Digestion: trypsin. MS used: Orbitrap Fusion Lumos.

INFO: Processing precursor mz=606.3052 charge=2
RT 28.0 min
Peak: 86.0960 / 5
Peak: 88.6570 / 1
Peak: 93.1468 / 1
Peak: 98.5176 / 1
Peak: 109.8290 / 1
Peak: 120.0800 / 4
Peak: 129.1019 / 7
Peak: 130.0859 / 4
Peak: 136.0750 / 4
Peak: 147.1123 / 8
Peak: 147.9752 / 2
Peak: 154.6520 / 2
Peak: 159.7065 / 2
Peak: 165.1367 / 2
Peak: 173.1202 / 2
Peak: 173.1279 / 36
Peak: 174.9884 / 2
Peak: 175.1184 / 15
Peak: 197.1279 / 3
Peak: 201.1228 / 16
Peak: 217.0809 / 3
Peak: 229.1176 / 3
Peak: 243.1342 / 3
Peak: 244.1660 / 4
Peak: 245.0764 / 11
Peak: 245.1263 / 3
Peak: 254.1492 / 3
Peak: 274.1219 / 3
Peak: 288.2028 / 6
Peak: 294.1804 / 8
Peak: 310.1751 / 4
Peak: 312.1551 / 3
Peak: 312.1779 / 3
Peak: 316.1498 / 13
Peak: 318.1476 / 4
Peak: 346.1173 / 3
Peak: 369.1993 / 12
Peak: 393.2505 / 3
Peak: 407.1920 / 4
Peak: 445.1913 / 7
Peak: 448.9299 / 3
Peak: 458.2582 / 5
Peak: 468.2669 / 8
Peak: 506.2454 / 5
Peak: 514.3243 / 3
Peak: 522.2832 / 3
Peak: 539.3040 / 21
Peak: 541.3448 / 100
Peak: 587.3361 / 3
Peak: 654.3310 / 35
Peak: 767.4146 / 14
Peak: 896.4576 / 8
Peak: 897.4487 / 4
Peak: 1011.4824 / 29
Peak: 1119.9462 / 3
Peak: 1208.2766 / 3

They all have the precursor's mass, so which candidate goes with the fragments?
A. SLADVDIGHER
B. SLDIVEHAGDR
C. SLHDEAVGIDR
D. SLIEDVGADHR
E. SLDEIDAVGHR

SLDEIDAVGHR, candidate E.

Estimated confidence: 99%
Labelled peaks: y1 (175.1184) | y2 (312.1779) | y3 (369.1993) | y4 (468.2669) | y5 (539.3040) | y6 (654.3310) | y7 (767.4146) | y8 (896.4576) | y9 (1011.4824) | y9^2 (506.2454) | b2 (201.1228) | b3 (316.1498) | b4 (445.1913) | a2 (173.1279) | int. DE-CO (217.0809) | int. LD (229.1176) | int. EI (243.1342) | int. DE (245.0764) | imm. L/I (86.0960)